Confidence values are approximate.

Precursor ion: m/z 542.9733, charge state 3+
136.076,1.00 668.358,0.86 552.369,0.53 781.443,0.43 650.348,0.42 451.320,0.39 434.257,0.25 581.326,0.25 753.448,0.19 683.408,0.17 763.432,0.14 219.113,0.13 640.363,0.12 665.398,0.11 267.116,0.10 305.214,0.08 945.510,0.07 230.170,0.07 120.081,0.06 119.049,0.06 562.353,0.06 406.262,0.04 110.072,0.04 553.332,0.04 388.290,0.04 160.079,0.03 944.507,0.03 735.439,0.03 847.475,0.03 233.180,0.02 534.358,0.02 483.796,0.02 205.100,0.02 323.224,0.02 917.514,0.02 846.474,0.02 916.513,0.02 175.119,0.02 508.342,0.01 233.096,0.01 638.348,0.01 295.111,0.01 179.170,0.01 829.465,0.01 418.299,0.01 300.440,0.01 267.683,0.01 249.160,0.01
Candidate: (tmtpro)-EFSIYMTK(tmtpro) (99%)
Elemental formula: C63[13C]14H121N11[15N]4O20S | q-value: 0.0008 | Protein: Aspartate aminotransferase, mitochondrial (GOT2, P00505) | Protein positions: 397-404 | Measured neutral mass: 1625.898 Da | Stretches of unproven order: none
What each peak is:
136.076,1.00[imm. Y] 668.358,0.86[b3] 552.369,0.53[y2] 781.443,0.43[b4] 650.348,0.42[b3-H2O] 451.320,0.39[y1] 434.257,0.25[b1] 581.326,0.25[b2] 753.448,0.19[a4] 683.408,0.17[y3] 763.432,0.14[b4-H2O] 219.113,0.13[unknown] 640.363,0.12[a3] 665.398,0.11[y3-H2O] 267.116,0.10[internal-YM-CO] 305.214,0.08[tag ion] 945.510,0.07[unknown] 230.170,0.07[unknown] 120.081,0.06[imm. F] 119.049,0.06[unknown] 562.353,0.06[unknown] 406.262,0.04[a1] 110.072,0.04[unknown] 553.332,0.04[a2] 388.290,0.04[unknown] 160.079,0.03[unknown] 944.507,0.03[b5] 735.439,0.03[unknown] 847.475,0.03[unknown] 233.180,0.02[unknown] 534.358,0.02[y2-H2O] 483.796,0.02[unknown] 205.100,0.02[internal-MT-CO] 323.224,0.02[unknown] 917.514,0.02[unknown] 846.474,0.02[y4] 916.513,0.02[a5] 175.119,0.02[unknown] 508.342,0.01[unknown] 233.096,0.01[internal-MT] 638.348,0.01[unknown] 295.111,0.01[internal-YM] 179.170,0.01[unknown] 829.465,0.01[unknown] 418.299,0.01[unknown] 300.440,0.01[unknown] 267.683,0.01[y2-H2O²⁺] 249.160,0.01[unknown]

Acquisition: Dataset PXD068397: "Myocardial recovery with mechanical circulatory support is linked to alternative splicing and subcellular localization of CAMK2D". Biological source: Homo sapiens. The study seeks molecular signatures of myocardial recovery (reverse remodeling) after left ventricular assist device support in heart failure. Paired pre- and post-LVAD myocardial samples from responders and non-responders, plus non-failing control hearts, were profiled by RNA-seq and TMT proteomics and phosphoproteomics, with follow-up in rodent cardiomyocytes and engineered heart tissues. The enzyme used for digestion was trypsin. What were the spectra measured on? Q Exactive HF-X. Note that fragments of known charge are reported as if singly charged.